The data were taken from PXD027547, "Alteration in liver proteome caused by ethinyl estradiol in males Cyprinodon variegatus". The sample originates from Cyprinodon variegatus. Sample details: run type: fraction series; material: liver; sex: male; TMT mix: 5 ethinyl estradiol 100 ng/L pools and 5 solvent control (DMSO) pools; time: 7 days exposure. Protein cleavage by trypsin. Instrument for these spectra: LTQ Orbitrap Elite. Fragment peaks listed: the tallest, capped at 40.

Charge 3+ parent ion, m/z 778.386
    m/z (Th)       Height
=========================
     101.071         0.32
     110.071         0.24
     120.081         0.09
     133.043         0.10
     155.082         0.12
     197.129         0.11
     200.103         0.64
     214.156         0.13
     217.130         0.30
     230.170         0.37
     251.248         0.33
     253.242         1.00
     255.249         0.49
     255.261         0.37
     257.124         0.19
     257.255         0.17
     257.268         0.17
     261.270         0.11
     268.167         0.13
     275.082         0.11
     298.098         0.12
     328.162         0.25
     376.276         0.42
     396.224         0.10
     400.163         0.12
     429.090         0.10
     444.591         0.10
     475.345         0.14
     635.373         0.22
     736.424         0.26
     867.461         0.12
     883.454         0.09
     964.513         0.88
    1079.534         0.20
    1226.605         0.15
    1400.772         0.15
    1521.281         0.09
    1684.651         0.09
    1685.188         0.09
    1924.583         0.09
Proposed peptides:
- AGAQIVGVNC(+57.02)HFDPMTC(+57.02)VK(+229.16): 0.99
Modifications: carbamidomethylation on C10, carbamidomethylation on C17 and a TMT 6/10/11-plex tag on K19
Theoretical neutral mass: 2332.1329 Da
Cleavages seen: 10 of 18
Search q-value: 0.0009
Stretches of unproven order: A1-A3, I5-H11
Matched peaks: a(2)+ (101.071), immonium H (110.071), immonium F (120.081), immonium C(cam) (133.043), b(3)+ (200.103), cleaved tag (230.170), GAQ internal (257.124), NC(+57.02) internal (275.082), C(+57.02)H internal (298.098), b(4)+ (328.162), y(1)+ (376.276), HFD internal (400.163), y(2)+ (475.345), y(3)+ (635.373), y(4)+ (736.424), y(5)+ (867.461), y(6)+ (964.513), y(7)+ (1079.534), y(8)+ (1226.605)